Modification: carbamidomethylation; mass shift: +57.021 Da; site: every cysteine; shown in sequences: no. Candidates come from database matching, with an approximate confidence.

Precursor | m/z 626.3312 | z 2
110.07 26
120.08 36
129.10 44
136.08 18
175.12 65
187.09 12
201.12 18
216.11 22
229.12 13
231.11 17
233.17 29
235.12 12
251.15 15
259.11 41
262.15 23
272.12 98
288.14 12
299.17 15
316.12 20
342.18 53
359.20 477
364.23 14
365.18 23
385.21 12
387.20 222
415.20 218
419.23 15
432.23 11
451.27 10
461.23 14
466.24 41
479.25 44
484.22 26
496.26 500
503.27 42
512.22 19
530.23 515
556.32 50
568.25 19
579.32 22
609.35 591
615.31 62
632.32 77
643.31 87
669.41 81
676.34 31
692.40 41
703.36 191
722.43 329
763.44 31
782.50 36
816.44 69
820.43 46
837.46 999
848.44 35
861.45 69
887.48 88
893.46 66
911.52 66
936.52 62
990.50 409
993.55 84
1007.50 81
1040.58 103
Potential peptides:
1. [-17.0265]-QFGVDILHPSR - 0.99
Monoisotopic mass: 1250.6408 Da
Precursor error: +5.6 ppm
Bonds covered: 9 of 10
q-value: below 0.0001
Measured neutral mass: 1250.648 Da
Order not fixed by the main ion series: Q1-F2
Labelled peaks: 837.46 = y7 | 609.35 = y5 | 530.23 = b5 | 496.26 = y4 | 359.20 = y3 | 990.50 = b9 | 722.43 = y6 | 387.20 = a4 | 415.20 = b4 | 272.12 = int GVD | 643.31 = b6 | 993.55 = y9 | 893.46 = b8 | 175.12 = y1 | 936.52 = y8 | 615.31 = a6 | 342.18 = y3-NH3 | 820.43 = y7-NH3 | 259.11 = b2 | 120.08 = immonium F | 110.07 = immonium H | 262.15 = y2 | 512.22 = b5-H2O | 201.12 = int DI-CO | 231.11 = a2 | 419.23 = y7++ | 251.15 = int LH | 364.23 = int ILH | 229.12 = int DI | 385.21 = int GVDI | 288.14 = a3 | 235.12 = int HP

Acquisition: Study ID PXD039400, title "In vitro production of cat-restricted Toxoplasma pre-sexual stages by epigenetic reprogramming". The study covers Homo sapiens and Toxoplasma gondii RH. The sample: strain: RH AP2XII-1 mAID / AP2XI-2 mAID; material: infected human foreskin fibroblast cells; genotype: AP2XII-1 and AP2XI-2 conditional double knockdown (auxin-inducible degron); treatment: indole-3-acetic acid (AP2 depletion); time: 48 h; medium: DMEM with 10% fetal bovine serum. Digestion enzyme: trypsin. Note that the instrument was Q Exactive HF.